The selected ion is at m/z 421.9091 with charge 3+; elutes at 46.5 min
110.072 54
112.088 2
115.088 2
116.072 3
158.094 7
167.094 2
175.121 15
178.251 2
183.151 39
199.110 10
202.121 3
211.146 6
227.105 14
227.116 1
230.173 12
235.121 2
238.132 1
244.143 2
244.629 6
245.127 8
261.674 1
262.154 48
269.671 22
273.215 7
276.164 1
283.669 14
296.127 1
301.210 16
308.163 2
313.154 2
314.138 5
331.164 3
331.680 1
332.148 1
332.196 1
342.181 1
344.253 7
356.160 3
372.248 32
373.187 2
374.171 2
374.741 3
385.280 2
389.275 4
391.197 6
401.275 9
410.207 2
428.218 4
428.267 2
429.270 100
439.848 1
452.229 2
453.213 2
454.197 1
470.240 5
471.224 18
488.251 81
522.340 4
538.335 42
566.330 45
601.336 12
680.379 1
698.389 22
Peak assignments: 175.121 [y1 +R], 262.154 [y2 +S], 391.197 [y3 +E], 488.251 [y4 +P], 244.629 [y4++], 601.336 [y5 +L], 698.389 [y6 +P], 301.210 [b1 +(tmt)-A], 372.248 [b2 +A], 429.270 [b3 +G], 566.330 [b4 +H], 283.669 [b4++], 332.196 [b5++ +P], 158.094 [y1-NH3], 244.143 [y2-H2O], 245.127 [y2-NH3], 373.187 [y3-H2O], 374.171 [y3-NH3], 470.240 [y4-H2O], 471.224 [y4-NH3], 680.379 [y6-H2O], 273.215 [a1], 344.253 [a2], 401.275 [a3], 538.335 [a4], 183.151 [int. PL-CO], 199.110 [int. PE-CO], 211.146 [int. PL], 227.105 [int. PE], 235.121 [int. HP], 296.127 [int. PES-H2O], 314.138 [int. PES], 110.072 [H immonium], 112.088 [R-NH3 immonium], 230.173 [whole tag]
Best match: (tmt)-AAGHPLPESR
Conf.: firm
Other contenders: none in contention
Modifications: a TMT 6/10/11-plex tag on the N-terminus
Molecular formula: C52[13C]4H91N16[15N]O16
Calculated mass: 1262.6934 Da
Precursor error: +9.5 ppm
Explained intensity: 89%
Backbone bonds with an ion: 9 of 9
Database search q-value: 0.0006
Protein's organism: Desulfitobacterium hafniense
Specificity: one end was not made by the enzyme
Order taken from the database: none

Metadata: Organism: Desulfitobacterium hafniense DCB-2. Proteins were cut into peptides with trypsin. Fragmentation was carried out by HCD, with Orbitrap Fusion Lumos as the instrument.